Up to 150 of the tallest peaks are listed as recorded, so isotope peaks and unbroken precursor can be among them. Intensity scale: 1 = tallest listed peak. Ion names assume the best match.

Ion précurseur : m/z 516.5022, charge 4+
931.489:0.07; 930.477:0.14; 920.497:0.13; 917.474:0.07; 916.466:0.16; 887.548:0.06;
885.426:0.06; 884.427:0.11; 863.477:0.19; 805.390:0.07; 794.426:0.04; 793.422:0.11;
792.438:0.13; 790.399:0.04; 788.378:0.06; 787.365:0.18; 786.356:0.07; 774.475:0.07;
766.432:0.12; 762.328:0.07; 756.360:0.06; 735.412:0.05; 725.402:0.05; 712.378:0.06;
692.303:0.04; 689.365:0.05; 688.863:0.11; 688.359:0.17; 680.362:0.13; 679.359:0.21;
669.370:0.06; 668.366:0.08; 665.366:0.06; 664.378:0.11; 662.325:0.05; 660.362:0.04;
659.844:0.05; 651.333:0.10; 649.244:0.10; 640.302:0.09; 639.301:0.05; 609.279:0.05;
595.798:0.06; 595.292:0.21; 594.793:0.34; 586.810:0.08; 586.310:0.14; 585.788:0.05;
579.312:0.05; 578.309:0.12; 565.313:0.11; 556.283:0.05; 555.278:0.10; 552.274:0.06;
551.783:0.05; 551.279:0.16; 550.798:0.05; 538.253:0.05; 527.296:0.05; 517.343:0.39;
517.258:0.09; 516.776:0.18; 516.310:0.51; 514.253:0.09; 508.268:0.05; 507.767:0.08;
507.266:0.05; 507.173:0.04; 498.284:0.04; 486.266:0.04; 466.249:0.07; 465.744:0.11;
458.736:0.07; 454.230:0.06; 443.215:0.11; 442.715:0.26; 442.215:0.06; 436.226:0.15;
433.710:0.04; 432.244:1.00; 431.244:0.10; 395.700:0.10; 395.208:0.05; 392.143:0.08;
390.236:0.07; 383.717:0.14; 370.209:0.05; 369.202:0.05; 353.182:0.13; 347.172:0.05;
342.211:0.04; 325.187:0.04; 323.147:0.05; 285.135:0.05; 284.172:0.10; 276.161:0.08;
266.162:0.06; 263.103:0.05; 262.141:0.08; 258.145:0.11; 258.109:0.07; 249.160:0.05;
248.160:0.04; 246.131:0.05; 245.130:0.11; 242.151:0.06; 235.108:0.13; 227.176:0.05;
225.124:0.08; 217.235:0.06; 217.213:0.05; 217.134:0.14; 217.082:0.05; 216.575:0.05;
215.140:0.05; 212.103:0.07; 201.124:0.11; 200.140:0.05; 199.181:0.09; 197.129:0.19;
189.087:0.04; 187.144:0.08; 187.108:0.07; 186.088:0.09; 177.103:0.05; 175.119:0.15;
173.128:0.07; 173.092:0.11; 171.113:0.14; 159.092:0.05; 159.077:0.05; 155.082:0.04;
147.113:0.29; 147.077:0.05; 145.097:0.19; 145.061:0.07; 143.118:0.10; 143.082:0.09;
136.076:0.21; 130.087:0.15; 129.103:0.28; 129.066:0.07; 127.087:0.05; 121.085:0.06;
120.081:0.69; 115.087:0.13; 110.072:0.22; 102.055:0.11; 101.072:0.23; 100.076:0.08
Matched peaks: 147.113 -> y1 +K, 262.141 -> y2 +D, 390.236 -> y3 +K, 527.296 -> y4 +H, 712.378 -> y6 +NA, 916.466 -> y8 +GF, 458.736 -> y8^2, 551.279 -> y10^2 +GQ, 594.793 -> y11^2 +S, 651.333 -> y12^2 +L, 143.082 -> b2 +AA, 258.109 -> b3 +D, 649.244 -> b6 +FED, 762.328 -> b7 +L, 129.103 -> y1-H2O, 130.087 -> y1-NH3, 187.108 -> y3-NH3^2, 514.253 -> y9-NH3^2, 585.788 -> y11-H2O^2, 115.087 -> a2, 258.145 -> int LSG, 323.147 -> int NAH, 392.143 -> int DFE, 507.173 -> int DFED, 101.072 -> imm(Q), 102.055 -> imm(E), 110.072 -> imm(H), 120.081 -> imm(F), 121.085 -> imm(F) isotope, 551.783 -> y10^2 isotope, 595.292 -> y11^2 isotope, 595.798 -> y11^2 2nd isotope, 917.474 -> y8 isotope
What it could be:
#1 AADFEDLLSGQGFNAHKDK | confident
Modified residues: none | Formula: C90H135N25O31 | Mass error: +2.0 ppm | Intensity explained: 28% | Cleavages seen: 12 of 18 | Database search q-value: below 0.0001 | Source protein: Auxilin (DNAJC6, O75061) | Position in protein: 779-797 | Residues the ladder does not order: F4-D6, G10-Q11, G12-F13, N14-A15

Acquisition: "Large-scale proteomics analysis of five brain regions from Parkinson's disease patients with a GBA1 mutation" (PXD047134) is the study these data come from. The sample under study is from Homo sapiens. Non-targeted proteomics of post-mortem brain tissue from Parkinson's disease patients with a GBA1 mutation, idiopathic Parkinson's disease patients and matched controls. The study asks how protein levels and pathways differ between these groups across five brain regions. Conditions of this sample: material: brain tissue; clinical group: idiopathic Parkinson's disease. The peptides come from proteins digested with trypsin. Run on Q Exactive HF, fragmented with HCD.